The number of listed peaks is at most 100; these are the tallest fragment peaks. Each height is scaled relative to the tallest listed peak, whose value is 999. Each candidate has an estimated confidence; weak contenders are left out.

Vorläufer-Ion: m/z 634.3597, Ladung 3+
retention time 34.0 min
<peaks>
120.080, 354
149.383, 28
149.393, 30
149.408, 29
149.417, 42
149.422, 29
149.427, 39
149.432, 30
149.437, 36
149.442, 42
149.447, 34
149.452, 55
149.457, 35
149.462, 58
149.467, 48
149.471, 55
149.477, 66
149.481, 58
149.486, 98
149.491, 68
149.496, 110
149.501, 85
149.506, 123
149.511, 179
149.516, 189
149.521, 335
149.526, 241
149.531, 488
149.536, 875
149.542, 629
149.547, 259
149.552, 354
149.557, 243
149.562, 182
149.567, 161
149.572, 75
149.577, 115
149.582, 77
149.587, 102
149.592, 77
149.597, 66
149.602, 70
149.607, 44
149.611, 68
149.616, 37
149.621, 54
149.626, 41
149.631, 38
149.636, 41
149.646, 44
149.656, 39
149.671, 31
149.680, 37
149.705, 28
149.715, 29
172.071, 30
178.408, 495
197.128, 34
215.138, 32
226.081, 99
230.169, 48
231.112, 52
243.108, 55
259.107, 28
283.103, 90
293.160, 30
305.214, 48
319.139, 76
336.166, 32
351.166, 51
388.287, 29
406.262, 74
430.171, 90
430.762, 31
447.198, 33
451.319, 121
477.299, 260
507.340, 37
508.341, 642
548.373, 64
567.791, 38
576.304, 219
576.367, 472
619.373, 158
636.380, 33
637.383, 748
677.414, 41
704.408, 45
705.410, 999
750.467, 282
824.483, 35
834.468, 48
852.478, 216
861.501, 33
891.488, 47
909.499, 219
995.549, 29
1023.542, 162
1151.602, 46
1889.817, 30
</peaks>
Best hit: (tmtpro)-TAVEFGNQLEGK(tmtpro)
Match probability: 99%
Alternative assignments: n/a
Calculated mass: 1900.0551 Da
Error: +1.1 ppm
Bond coverage: 11 of 11
Residues the ladder does not order: none
Assigned peaks:
b4: 705.41
y3: 637.38
y2: 508.34
b3: 576.37
immonium F: 120.08
y4: 750.47
b2: 477.30
b6: 909.50
b5: 852.48
b7: 1023.54
y3-H2O: 619.37
y1: 451.32
internal FGN: 319.14
b1: 406.26
a3: 548.37
b5-H2O: 834.47
intact tag: 305.21
b6-H2O: 891.49
b8: 1151.60
a4: 677.41
a5: 824.48
internal FGNQ: 447.20
y5-NH3: 861.50
y5-H2O^2: 430.76
a7: 995.55

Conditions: Organism of origin: Homo sapiens. Proteins were cut into peptides with trypsin. Peptides were fragmented with HCD and the spectra were recorded on Orbitrap Fusion Lumos.